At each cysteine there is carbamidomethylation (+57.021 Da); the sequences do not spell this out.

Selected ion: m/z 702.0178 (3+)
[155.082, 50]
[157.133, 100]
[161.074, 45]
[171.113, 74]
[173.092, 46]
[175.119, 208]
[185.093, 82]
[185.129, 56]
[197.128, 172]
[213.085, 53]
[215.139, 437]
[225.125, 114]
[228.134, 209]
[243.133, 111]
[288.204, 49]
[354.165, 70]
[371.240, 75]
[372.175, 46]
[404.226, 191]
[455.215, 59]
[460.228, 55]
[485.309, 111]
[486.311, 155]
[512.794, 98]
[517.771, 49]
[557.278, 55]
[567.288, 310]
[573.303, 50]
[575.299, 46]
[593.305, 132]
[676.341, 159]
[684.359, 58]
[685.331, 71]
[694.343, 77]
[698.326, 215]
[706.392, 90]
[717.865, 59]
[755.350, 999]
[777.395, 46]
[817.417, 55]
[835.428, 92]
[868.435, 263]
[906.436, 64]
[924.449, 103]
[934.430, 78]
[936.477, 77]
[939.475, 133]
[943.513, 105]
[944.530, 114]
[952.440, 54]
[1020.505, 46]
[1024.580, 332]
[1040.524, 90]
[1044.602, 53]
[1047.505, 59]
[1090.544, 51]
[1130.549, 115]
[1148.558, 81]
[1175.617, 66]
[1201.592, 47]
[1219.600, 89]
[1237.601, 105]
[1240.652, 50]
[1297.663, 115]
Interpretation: LAAM[+15.9949]GIEPSGAGPTELGNFQK
Estimated confidence: 0.90
Theoretical neutral mass: 2103.0307 Da; Mass error: +0.4 ppm; Matched intensity: 17%; Bonds covered: 8 of 20; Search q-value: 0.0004; Protein: Extra-cytoplasmic Solute Receptor (bug, Q1LMV8); Position in protein: 295-315; Measured neutral mass: 2103.032 Da; Stretches of unproven order: L1-A2, A3-G5, E7-A11, G12-P13, G17-K21
Fragment ions:
a2	157.133
b2	185.129
y3-18	404.226
b5	460.228
b6	573.303
y5	593.305
y6	706.392
y7-18	817.417
y7	835.428
b9-18	868.435
y8	936.477
y10	1090.544
y12-17	1201.592

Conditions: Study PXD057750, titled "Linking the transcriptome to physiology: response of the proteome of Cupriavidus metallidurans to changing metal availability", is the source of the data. The sample was prepared from Cupriavidus metallidurans CH34. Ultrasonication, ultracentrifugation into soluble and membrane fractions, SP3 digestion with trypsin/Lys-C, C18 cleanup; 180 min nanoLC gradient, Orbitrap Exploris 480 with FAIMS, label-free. Sample details: medium: Tris-buffered mineral salt medium with sodium gluconate. Proteins were cut into peptides with trypsin. Precursors were fragmented using HCD; instrument: Orbitrap Exploris 480.